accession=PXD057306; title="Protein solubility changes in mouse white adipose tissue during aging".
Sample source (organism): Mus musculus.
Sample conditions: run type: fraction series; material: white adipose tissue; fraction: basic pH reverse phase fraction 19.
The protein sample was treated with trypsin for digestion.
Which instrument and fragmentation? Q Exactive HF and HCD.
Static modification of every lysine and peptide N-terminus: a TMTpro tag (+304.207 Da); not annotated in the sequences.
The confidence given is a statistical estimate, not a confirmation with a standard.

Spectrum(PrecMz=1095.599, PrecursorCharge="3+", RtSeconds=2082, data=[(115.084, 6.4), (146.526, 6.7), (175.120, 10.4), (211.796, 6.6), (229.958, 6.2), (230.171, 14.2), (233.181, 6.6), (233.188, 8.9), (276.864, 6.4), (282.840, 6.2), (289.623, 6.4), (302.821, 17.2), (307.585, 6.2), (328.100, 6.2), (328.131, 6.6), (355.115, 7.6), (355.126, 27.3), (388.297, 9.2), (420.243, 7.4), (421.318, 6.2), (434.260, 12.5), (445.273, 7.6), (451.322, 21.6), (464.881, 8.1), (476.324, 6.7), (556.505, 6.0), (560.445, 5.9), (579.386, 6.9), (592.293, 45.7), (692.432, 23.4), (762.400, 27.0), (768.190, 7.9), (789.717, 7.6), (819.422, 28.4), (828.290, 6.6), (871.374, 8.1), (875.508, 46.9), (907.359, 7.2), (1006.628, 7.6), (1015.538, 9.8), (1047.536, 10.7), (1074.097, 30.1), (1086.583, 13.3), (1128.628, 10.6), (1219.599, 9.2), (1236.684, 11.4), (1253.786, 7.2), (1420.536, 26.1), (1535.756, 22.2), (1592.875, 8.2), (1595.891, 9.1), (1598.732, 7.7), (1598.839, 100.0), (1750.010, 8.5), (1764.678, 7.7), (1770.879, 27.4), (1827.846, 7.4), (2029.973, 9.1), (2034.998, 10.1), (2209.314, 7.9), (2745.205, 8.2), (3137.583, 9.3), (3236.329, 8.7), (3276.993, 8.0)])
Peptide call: EAAGEGPVLYEDPPDQKTSPSGK
Confidence: fairly confident
Also possible: none close
Modifications: only the fixed ones
Elemental formula: C126[13C]21H233N29[15N]6O48
Source protein: DNA repair nuclease/redox regulator APEX1 (Apex1, P28352)
Observed mass: 3283.775 Da
Residues the ladder does not order: A2-E5, P7-V8, Y10-D12, P13-S19, P20-G22
Assigned peaks: 875.508 = y11²⁺, 819.422 = b6, 762.400 = b5, 692.432 = y4, 1535.756 = b12, 451.322 = y1, 434.260 = b1, 1128.628 = b9, 1015.538 = b8, 1750.010 = y11